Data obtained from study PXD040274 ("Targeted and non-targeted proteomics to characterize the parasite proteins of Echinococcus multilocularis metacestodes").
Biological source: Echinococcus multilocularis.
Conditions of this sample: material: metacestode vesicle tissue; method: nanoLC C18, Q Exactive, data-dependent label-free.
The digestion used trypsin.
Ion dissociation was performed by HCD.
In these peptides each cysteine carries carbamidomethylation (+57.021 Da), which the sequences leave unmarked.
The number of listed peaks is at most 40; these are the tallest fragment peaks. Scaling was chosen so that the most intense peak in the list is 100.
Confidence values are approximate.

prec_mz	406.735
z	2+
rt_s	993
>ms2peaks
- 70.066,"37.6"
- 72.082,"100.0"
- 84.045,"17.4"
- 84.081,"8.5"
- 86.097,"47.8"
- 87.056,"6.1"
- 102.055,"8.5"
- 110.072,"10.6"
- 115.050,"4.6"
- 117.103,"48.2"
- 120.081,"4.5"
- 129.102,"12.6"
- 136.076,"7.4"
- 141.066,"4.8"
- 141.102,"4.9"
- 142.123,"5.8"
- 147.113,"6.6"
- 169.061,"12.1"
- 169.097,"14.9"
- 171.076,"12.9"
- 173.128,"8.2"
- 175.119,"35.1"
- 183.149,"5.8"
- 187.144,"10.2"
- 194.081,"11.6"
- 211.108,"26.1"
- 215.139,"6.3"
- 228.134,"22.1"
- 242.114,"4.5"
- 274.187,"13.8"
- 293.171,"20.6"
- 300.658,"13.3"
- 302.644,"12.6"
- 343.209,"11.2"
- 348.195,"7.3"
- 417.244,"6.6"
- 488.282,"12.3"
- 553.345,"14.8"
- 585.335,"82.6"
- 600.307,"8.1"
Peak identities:
ion	m/z
y1 +R	175.119
y3 +LE	417.244
y4 +A	488.282
y5 +P	585.335
y5++	293.171
b2 +VQ	228.134
y6-H2O++	348.195
b2-NH3	211.108
int PA-CO	141.102
int PA	169.097
imm P	70.066
imm V	72.082
imm E-H2O	84.045
imm L/I	86.097
imm E	102.055
Proposed sequence: VQPALER, probability 98%
Mods: none | Chemical formula: C35H61N11O11 | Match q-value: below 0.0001 | Organism: Echinococcus multilocularis | Precursor neutral mass: 811.455 Da